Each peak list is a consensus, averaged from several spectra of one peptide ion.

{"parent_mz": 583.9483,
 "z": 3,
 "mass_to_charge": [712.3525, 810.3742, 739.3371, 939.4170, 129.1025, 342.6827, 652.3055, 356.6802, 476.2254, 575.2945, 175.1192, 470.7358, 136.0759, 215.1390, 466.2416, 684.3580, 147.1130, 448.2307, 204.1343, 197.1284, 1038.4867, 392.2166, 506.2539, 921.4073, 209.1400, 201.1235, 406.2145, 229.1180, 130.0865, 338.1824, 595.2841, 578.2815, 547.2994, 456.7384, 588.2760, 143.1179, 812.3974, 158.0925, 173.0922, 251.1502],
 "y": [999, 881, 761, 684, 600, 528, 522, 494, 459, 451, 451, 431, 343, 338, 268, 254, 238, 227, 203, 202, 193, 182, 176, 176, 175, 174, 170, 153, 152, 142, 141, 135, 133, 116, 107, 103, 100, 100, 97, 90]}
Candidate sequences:
* Q(-17.03)NLHVHVEASGEQYR (confidence 0.99)
Molecular formula: C75H112N24O25
Calculated mass: 1748.8230 Da
Explained intensity: 75%
From protein: ATP-dependent 6-phosphofructokinase isozyme 2 (pfkB, P06999)
Order not shown by the fragments: Q1-H4
Fragment ions:
175.1192,y1
338.1824,y2
466.2416,y3
595.2841,y4
652.3055,y5
739.3371,y6
810.3742,y7
939.4170,y8
1038.4867,y9
588.2760,y10++
476.2254,b4
575.2945,b5
712.3525,b6
356.6802,b6++
406.2145,b7++
470.7358,b8++
506.2539,b9++
578.2815,b11++
158.0925,y1-NH3
448.2307,y3-H2O
921.4073,y8-H2O
547.2994,a5
684.3580,a6
201.1235,VE-CO internal
229.1180,VE internal
251.1502,LH internal
136.0759,imm. Y

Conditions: The specimen is from Escherichia coli. Peptide fragmentation: HCD.